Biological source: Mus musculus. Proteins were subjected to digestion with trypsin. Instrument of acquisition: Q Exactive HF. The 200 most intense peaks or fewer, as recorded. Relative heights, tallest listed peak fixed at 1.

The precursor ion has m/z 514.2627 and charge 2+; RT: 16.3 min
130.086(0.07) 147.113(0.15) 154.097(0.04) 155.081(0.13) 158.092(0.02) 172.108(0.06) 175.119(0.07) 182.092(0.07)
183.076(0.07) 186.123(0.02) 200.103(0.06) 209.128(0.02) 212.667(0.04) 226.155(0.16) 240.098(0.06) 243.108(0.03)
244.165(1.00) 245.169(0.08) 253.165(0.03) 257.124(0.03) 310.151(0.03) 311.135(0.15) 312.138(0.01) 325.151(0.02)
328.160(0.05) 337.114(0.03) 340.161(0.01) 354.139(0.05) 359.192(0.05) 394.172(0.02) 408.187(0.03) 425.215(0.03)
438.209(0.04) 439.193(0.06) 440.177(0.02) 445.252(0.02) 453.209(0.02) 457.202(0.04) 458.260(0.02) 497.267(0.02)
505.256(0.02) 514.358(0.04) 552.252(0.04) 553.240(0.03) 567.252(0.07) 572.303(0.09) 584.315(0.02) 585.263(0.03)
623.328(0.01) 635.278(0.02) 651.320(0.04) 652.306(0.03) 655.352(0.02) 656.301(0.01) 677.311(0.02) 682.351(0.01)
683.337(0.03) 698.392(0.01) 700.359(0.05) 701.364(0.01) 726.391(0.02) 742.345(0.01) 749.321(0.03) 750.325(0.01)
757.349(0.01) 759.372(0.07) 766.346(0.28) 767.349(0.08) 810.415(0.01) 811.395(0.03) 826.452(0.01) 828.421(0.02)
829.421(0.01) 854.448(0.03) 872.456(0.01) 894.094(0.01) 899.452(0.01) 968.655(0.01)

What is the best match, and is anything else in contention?
1. QAQQNVDPK 0.99

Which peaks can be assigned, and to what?
ion	m/z
y1-NH3	130.09
y1	147.11
a2	172.11
b2-H2O	182.09
b2-NH3	183.08
b2	200.10
y2-H2O	226.16
int. QN	243.11
y2	244.17
y2 M+1	245.17
int. QQ	257.12
b3-H2O	310.15
b3-NH3	311.14
b3-NH3 M+1	312.14
b3	328.16
y3	359.19
b4-H2O	438.21
b4-NH3	439.19
int. QNVD	457.20
y4	458.26
precursor-H2O^2	505.26
b5-H2O	552.25
b5-NH3	553.24
y5	572.30
b6-H2O	651.32
b6-NH3	652.31
y6-H2O	682.35
y6-NH3	683.34
y6	700.36
y6 M+1	701.36
b7-H2O	766.35
b7-H2O M+1	767.35
y7-H2O	810.42
y7-NH3	811.40
y7	828.42
y7 M+1	829.42
y8	899.45
Looks chimeric with: LRGQEAAQR (2+, m/z 514.78): y1 175.12, y4 445.25, b5 584.32, b6 655.35, b7 726.39, y7 759.37, b8 854.45